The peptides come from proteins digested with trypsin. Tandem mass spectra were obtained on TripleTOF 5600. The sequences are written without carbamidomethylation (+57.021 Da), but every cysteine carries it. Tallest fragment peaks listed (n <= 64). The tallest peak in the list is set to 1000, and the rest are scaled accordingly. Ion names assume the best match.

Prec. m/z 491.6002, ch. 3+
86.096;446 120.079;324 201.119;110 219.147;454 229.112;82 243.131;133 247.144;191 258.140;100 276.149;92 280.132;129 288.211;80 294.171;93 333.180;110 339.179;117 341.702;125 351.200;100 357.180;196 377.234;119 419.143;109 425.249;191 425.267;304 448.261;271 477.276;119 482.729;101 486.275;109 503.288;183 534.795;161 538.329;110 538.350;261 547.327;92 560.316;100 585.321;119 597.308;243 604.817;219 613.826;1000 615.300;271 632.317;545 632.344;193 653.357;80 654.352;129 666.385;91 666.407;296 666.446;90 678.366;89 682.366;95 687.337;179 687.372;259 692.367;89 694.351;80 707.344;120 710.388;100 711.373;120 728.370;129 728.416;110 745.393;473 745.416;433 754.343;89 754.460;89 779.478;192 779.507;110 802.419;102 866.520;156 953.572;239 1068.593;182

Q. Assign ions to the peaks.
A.
* 425.267 = y3 +HLR
* 538.350 = y4 +I
* 666.407 = y5 +Q
* 779.478 = y6 +L
* 866.520 = y7 +S
* 477.276 = y8++ +S
* 1068.593 = y9 +D
* 534.795 = y9++
* 585.321 = y10++ +T
* 613.826 = y11++ +G
* 687.372 = y12++ +F
* 247.144 = b2 +VF
* 425.249 = y7-NH3++
* 604.817 = y11-H2O++
* 678.366 = y12-H2O++
* 219.147 = a2
* 86.096 = Imm-L/I
* 120.079 = Imm-F

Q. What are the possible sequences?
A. VFGTDSSLQIHLR (0.99)

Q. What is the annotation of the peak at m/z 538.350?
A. Peak at m/z 538.350, assigned y4: the last 4 residues (IHLR), charge 1+.

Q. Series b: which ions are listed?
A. b2.

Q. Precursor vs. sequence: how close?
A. That is an error of +0.3 ppm, since the calculated m/z is 491.6001.

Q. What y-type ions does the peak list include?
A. y3, y4, y5, y6, y7, y8, y9, y10, y11 and y12.